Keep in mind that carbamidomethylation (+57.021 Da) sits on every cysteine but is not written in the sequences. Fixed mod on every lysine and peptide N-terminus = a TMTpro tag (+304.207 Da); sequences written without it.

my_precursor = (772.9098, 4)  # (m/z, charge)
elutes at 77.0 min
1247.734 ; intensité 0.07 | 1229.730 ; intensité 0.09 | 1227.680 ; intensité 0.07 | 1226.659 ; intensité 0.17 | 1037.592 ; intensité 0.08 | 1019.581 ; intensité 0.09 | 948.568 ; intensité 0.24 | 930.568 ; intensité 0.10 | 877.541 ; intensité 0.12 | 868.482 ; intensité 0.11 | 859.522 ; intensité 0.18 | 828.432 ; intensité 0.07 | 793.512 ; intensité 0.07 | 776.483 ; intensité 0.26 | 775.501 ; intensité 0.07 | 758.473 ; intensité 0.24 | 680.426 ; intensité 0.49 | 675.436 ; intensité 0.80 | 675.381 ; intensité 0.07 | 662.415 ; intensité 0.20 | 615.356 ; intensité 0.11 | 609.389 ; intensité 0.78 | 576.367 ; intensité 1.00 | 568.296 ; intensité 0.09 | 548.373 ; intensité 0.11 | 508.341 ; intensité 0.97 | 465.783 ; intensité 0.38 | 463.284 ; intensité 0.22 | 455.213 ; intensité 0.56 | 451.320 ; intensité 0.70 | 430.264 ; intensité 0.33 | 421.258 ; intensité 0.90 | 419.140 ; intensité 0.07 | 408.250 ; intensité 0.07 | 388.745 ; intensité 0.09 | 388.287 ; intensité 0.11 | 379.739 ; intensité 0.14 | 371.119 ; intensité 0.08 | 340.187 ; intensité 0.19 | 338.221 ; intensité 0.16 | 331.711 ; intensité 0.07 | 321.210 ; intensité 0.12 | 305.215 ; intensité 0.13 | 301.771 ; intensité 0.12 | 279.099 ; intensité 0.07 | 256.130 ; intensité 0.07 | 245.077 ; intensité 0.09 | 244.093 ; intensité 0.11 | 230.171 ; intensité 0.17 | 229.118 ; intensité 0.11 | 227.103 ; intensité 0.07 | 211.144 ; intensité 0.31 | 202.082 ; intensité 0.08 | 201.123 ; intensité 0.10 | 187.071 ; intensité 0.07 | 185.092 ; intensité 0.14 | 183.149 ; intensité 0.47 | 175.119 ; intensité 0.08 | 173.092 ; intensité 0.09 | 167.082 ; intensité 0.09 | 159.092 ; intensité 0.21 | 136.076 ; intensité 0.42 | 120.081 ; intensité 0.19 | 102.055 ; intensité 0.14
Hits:
1) SALVTTAYDVENSGEPIEDLATGK, confident
Modified residues: only the fixed ones; Chemical formula: C122[13C]14H220N28[15N]4O48; Calculated monoisotopic mass: 3087.6109 Da; Mass error: -0.3 ppm; Backbone bonds with an ion: 11 of 23; Measured neutral mass: 3087.610 Da; Residues the ladder does not order: S1-A2, T6-A7, Y8-D9, V10-D19
What each peak is:
1247.734 ; intensité 0.07 [unknown] | 1229.730 ; intensité 0.09 [unknown] | 1227.680 ; intensité 0.07 [unknown] | 1226.659 ; intensité 0.17 [b9] | 1037.592 ; intensité 0.08 [unknown] | 1019.581 ; intensité 0.09 [unknown] | 948.568 ; intensité 0.24 [b7] | 930.568 ; intensité 0.10 [unknown] | 877.541 ; intensité 0.12 [unknown] | 868.482 ; intensité 0.11 [unknown] | 859.522 ; intensité 0.18 [b6-H2O] | 828.432 ; intensité 0.07 [unknown] | 793.512 ; intensité 0.07 [y5] | 776.483 ; intensité 0.26 [b5] | 775.501 ; intensité 0.07 [y5-H2O] | 758.473 ; intensité 0.24 [b5-H2O] | 680.426 ; intensité 0.49 [y4] | 675.436 ; intensité 0.80 [b4] | 675.381 ; intensité 0.07 [unknown] | 662.415 ; intensité 0.20 [y4-H2O] | 615.356 ; intensité 0.11 [y9-H2O²⁺] | 609.389 ; intensité 0.78 [y3] | 576.367 ; intensité 1.00 [b3] | 568.296 ; intensité 0.09 [int(PIEDL)] | 548.373 ; intensité 0.11 [a3] | 508.341 ; intensité 0.97 [y2] | 465.783 ; intensité 0.38 [unknown] | 463.284 ; intensité 0.22 [b2] | 455.213 ; intensité 0.56 [int(PIED)] | 451.320 ; intensité 0.70 [y1] | 430.264 ; intensité 0.33 [unknown] | 421.258 ; intensité 0.90 [unknown] | 419.140 ; intensité 0.07 [unknown] | 408.250 ; intensité 0.07 [unknown] | 388.745 ; intensité 0.09 [y5-NH3²⁺] | 388.287 ; intensité 0.11 [unknown] | 379.739 ; intensité 0.14 [unknown] | 371.119 ; intensité 0.08 [unknown] | 340.187 ; intensité 0.19 [int(EPI)] | 338.221 ; intensité 0.16 [unknown] | 331.711 ; intensité 0.07 [y4-H2O²⁺] | 321.210 ; intensité 0.12 [unknown] | 305.215 ; intensité 0.13 [whole tag] | 301.771 ; intensité 0.12 [unknown] | 279.099 ; intensité 0.07 [int(YD)] | 256.130 ; intensité 0.07 [unknown] | 245.077 ; intensité 0.09 [int(ED)] | 244.093 ; intensité 0.11 [int(EN)] | 230.171 ; intensité 0.17 [unknown] | 229.118 ; intensité 0.11 [int(VE)] | 227.103 ; intensité 0.07 [int(EP)] | 211.144 ; intensité 0.31 [int(PI)] | 202.082 ; intensité 0.08 [int(NS)] | 201.123 ; intensité 0.10 [int(VT)] | 187.071 ; intensité 0.07 [int(GE)] | 185.092 ; intensité 0.14 [unknown] | 183.149 ; intensité 0.47 [int(PI-CO)] | 175.119 ; intensité 0.08 [unknown] | 173.092 ; intensité 0.09 [int(TA)] | 167.082 ; intensité 0.09 [unknown] | 159.092 ; intensité 0.21 [unknown] | 136.076 ; intensité 0.42 [imm(Y)] | 120.081 ; intensité 0.19 [unknown] | 102.055 ; intensité 0.14 [imm(E)]

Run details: Biological source: Arabidopsis thaliana. The sample: material: seedlings; medium: MS solid medium. Proteolysis was carried out with trypsin. MS/MS on Q Exactive HF, fragmentation by HCD.